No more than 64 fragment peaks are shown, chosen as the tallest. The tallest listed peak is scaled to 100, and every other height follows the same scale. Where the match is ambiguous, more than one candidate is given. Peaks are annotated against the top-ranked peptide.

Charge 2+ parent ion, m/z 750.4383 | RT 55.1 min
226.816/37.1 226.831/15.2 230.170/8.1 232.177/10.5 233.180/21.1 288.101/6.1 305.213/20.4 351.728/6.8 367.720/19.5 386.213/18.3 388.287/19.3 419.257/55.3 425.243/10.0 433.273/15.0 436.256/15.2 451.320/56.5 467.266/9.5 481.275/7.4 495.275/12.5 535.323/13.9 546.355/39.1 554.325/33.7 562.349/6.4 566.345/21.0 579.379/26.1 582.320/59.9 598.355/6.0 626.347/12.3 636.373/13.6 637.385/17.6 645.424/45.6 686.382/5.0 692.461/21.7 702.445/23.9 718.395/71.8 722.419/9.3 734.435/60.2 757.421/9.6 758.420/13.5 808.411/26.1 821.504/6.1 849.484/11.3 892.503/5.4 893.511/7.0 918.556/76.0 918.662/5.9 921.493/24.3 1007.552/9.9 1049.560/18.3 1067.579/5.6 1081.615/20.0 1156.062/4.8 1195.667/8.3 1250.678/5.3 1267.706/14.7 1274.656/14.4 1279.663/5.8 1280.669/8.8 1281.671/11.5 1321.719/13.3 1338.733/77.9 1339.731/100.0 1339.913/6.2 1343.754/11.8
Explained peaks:
* 451.32 = y1 +K(tmtpro)
* 579.38 = y2 +Q
* 692.46 = y3 +L
* 821.50 = y4 +E
* 918.56 = y5 +P
* 1081.62 = y6 +Y
* 419.26 = b1 +(tmtpro)-N
* 582.32 = b2 +Y
* 808.41 = b4 +PE
* 921.49 = b5 +L
* 1049.56 = b6 +Q
* 562.35 = y2-NH3
* 554.33 = a2
* 305.21 = intact tag
Top hit: (tmtpro)-NYPELQK(tmtpro)
Certainty: 99%
Elemental formula: C56[13C]14H112N12[15N]4O19
Theoretical neutral mass: 1498.8641 Da
Share of listed intensity explained: 33%
Cleavages seen: 6 of 6
Protein match: Uncharacterized protein (AZI87_15960, A0A162FYD2)
Location: 170-176
Organism: Bdellovibrio bacteriovorus
Neutral mass: 1498.862 Da
Residues the ladder does not order: none
Probably co-isolated: (tmtpro)-GAIVGM(ox)TGYGESAPADK(tmtpro) (3+, m/z 750.06): b2 433.27, b3 546.36, y2 566.35, y3 637.39, b4 645.42, b5 702.45, y4 734.44, b6 849.48, y6 892.50, b8 1007.55

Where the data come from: enzyme=trypsin. The spectra were recorded on Orbitrap Fusion Lumos.